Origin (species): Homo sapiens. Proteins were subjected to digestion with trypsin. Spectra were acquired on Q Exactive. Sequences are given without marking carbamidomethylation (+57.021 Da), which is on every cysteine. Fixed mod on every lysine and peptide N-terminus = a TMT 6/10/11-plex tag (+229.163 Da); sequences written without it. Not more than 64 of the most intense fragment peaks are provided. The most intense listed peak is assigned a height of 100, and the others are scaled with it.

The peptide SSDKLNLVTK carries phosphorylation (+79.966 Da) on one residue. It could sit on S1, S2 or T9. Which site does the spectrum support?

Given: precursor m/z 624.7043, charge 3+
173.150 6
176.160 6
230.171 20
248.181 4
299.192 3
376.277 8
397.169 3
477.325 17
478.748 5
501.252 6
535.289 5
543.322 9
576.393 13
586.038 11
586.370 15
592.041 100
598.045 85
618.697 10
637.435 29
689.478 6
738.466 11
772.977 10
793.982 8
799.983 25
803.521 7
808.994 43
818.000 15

So it is S1: S[Phospho]SDKLNLVTK. It is S1, and not S2, that fits b1 at 397.169 and y9^2+ at 738.466. The modification must be on S1, not on T9, to fit y2 at 477.325, y3 at 576.393 and y7^2+ at 637.435.

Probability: 95%
Could also be: SS[Phospho]DKLNLVTK (prob. 5%)
Ions assigned, taking the likeliest candidate:
* 230.171 = whole tag
* 376.277 = y1
* 397.169 = b1
* 477.325 = y2
* 478.748 = b4^2+
* 501.252 = b3-98
* 535.289 = b5^2+
* 543.322 = b6-98^2+
* 576.393 = y3
* 592.041 = prec-98^3+
* 618.697 = prec-18^3+
* 637.435 = y7^2+
* 689.478 = y4
* 738.466 = y9^2+
* 803.521 = y5